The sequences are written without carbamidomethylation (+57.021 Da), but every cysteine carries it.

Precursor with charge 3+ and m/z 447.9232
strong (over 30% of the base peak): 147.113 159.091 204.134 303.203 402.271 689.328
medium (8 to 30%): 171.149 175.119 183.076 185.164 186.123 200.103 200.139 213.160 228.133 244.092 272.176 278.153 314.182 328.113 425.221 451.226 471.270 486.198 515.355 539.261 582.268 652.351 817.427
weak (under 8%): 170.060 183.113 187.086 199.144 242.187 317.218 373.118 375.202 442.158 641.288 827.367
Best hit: AQVLLKPCDIGK (0.99)
Modifications: only the fixed ones | Elemental formula: C59H104N16O17S | Monoisotopic mass: 1340.7486 Da | Share of listed intensity explained: 34% | Bond coverage: 6 of 11 | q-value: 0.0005 | From protein: 2-hydroxychromene-2-carboxylate isomerase (Rmet_2968, Q1LJ35) | Residues: 32-43 | Order taken from the database: A1-Q2, V3-L5, P7-D9
Fragment matches: 204.134 -> y2, 147.113 -> y1, 689.328 -> y6, 200.103 -> b2, 186.123 -> y2-H2O, 183.076 -> b2-NH3, 486.198 -> internal PCDI, 817.427 -> y7, 317.218 -> y3, 373.118 -> internal PCD

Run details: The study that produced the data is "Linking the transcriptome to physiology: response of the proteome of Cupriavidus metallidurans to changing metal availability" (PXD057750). Organism(s): Cupriavidus metallidurans CH34. The sample: medium: Tris-buffered mineral salt medium with sodium gluconate. Proteins were subjected to digestion with trypsin. Setup: Orbitrap Exploris 480, HCD.